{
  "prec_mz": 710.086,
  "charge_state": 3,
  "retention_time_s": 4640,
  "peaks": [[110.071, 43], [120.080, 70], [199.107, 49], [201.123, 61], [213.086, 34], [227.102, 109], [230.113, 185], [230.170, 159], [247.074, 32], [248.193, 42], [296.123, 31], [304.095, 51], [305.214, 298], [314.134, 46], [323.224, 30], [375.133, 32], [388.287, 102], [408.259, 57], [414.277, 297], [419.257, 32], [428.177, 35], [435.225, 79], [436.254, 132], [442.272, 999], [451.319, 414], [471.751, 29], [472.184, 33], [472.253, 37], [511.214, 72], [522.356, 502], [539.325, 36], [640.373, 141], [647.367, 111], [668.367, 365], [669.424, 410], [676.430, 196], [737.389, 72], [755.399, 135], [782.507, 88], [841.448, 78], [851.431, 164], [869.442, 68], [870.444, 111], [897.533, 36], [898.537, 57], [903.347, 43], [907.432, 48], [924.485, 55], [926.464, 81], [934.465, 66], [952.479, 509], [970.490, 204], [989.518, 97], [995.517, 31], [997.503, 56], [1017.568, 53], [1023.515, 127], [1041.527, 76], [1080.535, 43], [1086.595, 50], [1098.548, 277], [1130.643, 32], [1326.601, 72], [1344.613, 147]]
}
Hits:
- [+304.2071]-MPEMNIK[+304.2071]PQK[+304.2071] [90%]
Mods: a TMTpro tag on the N-terminus, a TMTpro tag on K7 and a TMTpro tag on K10 | Bonds covered: 4 of 9 | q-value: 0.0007 | Species: Mus musculus | Precursor neutral mass: 2127.236 Da | Stretches of unproven order: P2-N5, I6-K7, P8-Q9
Fragment matches: 451.319 is y1, 676.430 is y3, 436.254 is b1, 907.432 is b5, 408.259 is a1, 305.214 is tag ion
Likely co-fragmented peptide: [+304.2071]-HPESNTAGMDIFAK[+304.2071] (3+), giving 522.356 is y2, 539.325 is b2, 668.367 is b3, 669.424 is y3, 755.399 is b4, 782.507 is y4, 869.442 is b5, 897.533 is y5, 970.490 is b6, 1041.527 is b7, 1098.548 is b8, 1344.613 is b10

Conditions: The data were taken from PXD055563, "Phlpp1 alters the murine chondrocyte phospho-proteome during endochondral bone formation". Species sampled: Mus musculus. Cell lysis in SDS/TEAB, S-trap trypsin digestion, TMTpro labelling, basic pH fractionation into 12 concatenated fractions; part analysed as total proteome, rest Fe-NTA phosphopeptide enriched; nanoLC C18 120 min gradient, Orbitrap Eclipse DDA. Conditions of this sample: material: chondrocytes; extract: total protein (unenriched); fraction: 05. Digest: trypsin.